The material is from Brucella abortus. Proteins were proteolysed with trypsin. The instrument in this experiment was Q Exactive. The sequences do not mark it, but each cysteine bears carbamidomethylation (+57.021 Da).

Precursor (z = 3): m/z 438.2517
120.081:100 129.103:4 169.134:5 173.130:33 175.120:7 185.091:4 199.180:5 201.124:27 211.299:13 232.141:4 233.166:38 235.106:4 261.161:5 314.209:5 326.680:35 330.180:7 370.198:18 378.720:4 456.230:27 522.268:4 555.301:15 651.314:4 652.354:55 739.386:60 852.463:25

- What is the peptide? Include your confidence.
  LFSLISPVSHGR (confidence 99%)

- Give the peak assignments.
  120.081 -> Imm-F, 173.130 -> int. SL-CO, 175.120 -> y1, 185.091 -> int. SP, 201.124 -> int. SL, 232.141 -> y2, 233.166 -> a2, 235.106 -> int. FS, 261.161 -> b2, 314.209 -> int. SLI, 326.680 -> y6++, 330.180 -> b3-H2O, 370.198 -> y7++, 456.230 -> y4, 555.301 -> y5, 652.354 -> y6, 739.386 -> y7, 852.463 -> y8

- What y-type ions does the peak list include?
  y1, y2, y4, y5, y6, y7 and y8.

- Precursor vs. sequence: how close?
  Calc. m/z 438.2506, error +2.5 ppm.